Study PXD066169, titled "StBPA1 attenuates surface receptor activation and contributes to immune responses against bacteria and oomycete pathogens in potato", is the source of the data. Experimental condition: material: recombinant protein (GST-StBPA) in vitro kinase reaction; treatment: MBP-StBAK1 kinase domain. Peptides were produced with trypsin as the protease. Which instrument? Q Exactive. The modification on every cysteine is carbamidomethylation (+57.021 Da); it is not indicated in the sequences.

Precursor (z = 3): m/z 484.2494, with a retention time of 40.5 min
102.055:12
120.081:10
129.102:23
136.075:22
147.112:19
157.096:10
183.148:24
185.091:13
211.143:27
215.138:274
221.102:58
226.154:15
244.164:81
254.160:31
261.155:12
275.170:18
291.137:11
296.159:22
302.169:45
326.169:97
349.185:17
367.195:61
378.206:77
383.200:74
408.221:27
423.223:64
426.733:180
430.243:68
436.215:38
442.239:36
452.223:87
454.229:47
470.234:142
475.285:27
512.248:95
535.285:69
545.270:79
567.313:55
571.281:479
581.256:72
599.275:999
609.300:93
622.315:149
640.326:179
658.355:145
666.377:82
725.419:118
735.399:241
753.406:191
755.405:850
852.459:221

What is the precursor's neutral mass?
The value is 1449.726 Da, the product of (m/z − 1.00728) and 3.

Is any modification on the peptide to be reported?
No modification to report.

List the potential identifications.
RPESEPPLDWPK (99%)

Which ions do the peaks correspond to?
m/z 102.055: immonium E
m/z 129.102: y1-H2O
m/z 147.112: y1
m/z 183.148: int. PL-CO
m/z 211.143: int. PL
m/z 226.154: y2-H2O
m/z 244.164: y2
m/z 254.160: b2
m/z 291.137: b5-H2O 2+
m/z 326.169: int. PLD
m/z 378.206: y6 2+
m/z 383.200: b3
m/z 423.223: int. PPLD
m/z 426.733: y7 2+
m/z 430.243: y3
m/z 442.239: a4
m/z 452.223: b4-H2O
m/z 470.234: b4
m/z 512.248: int. PLDW
m/z 545.270: y4
m/z 571.281: a5
m/z 599.275: b5
m/z 609.300: int. PPLDW
m/z 658.355: y5
m/z 755.405: y6
m/z 852.459: y7

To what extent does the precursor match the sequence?
+0.8 ppm, based on a calculated m/z of 484.2490.